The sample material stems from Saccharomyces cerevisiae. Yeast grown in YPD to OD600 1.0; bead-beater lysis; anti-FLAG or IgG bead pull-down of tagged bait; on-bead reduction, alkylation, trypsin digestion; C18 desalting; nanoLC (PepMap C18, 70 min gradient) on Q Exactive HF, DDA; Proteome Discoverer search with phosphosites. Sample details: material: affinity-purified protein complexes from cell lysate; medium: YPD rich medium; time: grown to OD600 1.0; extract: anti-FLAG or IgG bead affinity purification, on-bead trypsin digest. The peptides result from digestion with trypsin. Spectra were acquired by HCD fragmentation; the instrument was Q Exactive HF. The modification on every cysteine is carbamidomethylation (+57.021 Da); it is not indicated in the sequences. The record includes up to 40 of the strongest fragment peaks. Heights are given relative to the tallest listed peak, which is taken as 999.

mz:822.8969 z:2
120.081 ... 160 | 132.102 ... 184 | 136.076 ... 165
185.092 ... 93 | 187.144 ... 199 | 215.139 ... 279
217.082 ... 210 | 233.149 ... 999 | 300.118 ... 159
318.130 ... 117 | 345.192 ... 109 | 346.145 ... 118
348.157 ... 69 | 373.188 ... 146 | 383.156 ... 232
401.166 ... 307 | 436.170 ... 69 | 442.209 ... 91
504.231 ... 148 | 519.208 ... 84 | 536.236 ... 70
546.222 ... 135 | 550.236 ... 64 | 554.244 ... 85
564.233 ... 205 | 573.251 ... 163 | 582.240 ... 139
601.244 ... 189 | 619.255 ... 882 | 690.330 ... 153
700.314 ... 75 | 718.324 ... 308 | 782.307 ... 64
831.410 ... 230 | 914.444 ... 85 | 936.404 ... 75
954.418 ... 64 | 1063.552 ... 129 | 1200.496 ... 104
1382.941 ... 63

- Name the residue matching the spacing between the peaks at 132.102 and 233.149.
  That is a gap of 101.047, so it matches threonine (T) (residue mass 101.048).

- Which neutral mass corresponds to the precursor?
  1643.779 Da; that is (m/z − 1.00728) times 2.

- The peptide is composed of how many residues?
  Its length is 15 residues.

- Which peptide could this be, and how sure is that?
  TDTTYPAGFMDVITL
Probability: 0.99

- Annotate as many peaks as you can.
  132.10 = y1+, 233.15 = y2+, 1063.55 = y10+, 217.08 = b2+, 318.13 = b3+, 582.24 = b5+, 954.42 = b9+, 1200.50 = b11+, 215.14 = y2-H2O+, 300.12 = b3-H2O+, 401.17 = b4-H2O+, 564.23 = b5-H2O+, 936.40 = b9-H2O+, 554.24 = a5+, 346.15 = int(MDV), 373.19 = int(PAGF), 504.23 = int(PAGFM), 619.26 = int(PAGFMD), 120.08 = immonium F, 136.08 = immonium Y

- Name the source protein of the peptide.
  Small ribosomal subunit protein eS4B (RPS4B, P0CX36), residues 78 to 92.